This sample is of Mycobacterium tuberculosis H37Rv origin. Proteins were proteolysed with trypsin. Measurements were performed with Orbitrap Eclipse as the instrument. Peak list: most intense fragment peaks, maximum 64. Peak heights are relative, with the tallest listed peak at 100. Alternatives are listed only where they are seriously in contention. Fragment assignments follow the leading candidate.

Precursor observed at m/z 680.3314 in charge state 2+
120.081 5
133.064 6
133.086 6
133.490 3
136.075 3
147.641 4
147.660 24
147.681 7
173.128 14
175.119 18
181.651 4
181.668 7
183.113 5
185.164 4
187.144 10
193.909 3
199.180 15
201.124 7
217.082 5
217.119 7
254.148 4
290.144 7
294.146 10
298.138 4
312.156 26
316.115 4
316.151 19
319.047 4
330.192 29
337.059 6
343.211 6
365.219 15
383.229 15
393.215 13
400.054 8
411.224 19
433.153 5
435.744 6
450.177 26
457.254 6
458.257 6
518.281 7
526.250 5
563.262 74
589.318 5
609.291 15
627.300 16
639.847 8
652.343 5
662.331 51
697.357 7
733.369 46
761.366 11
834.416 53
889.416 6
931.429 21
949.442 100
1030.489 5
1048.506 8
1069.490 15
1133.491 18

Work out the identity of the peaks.
mz,ion
175.119,y1+ +R
290.144,y2+ +D
450.177,y3+ +C(cam)
563.262,y4+ +L
662.331,y5+ +V
733.369,y6+ +A
834.416,y7+ +T
949.442,y8+ +D
1048.506,y9+ +V
312.156,b3+ +(pyro)-QVT
411.224,b4+ +V
526.250,b5+ +D
627.300,b6+ +T
433.153,y3-NH3+
931.429,y8-H2O+
1030.489,y9-H2O+
294.146,b3-H2O+
393.215,b4-H2O+
609.291,b6-H2O+
183.113,a2+
383.229,a4+
173.128,VT-CO internal
201.124,VT internal
217.082,DT internal
298.138,TVD-H2O internal
316.151,TVD internal

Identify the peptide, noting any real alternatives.
  (pyro)-QVTVDTAVLC(cam)DR, 0.99